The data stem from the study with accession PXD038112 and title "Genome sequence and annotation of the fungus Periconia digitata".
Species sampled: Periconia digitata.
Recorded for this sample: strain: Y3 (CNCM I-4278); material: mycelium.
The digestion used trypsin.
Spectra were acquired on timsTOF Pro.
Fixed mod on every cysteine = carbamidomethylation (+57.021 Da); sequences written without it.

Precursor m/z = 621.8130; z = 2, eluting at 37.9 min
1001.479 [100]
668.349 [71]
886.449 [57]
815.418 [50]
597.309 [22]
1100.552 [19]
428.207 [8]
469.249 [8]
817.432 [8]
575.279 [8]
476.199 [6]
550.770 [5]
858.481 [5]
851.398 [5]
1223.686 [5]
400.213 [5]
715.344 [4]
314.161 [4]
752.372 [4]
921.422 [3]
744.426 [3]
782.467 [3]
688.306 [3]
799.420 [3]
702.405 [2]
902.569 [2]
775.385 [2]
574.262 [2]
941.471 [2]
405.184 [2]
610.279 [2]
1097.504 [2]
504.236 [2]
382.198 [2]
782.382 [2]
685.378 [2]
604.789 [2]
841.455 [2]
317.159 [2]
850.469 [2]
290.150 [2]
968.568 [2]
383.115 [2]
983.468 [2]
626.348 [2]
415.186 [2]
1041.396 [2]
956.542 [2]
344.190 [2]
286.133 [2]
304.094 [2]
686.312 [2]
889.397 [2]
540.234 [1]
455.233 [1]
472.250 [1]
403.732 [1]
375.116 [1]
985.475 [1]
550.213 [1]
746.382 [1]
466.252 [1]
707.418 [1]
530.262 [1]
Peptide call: AAVDAFAQFFR
Probability correct: 99%
Molecular formula: C59H83N15O15 | Monoisotopic mass: 1241.6193 Da | Matched intensity: 75% | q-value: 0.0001 | Protein match: TOG domain-containing protein (PDIGIT_LOCUS11610, A0A9W4XXU1) | Protein positions: 198-208 | Taxon: Periconia digitata | Peptide ends: one end was not made by the enzyme | Order taken from the database: F10-R11
Fragment assignments:
290.15: internal-AFA
400.21: a5
428.21: b5
469.25: y3
550.77: y9(2+)
575.28: b6
597.31: y4
668.35: y5
815.42: y6
886.45: y7
921.42: b9
983.47: y8-H2O
1001.48: y8
1100.55: y9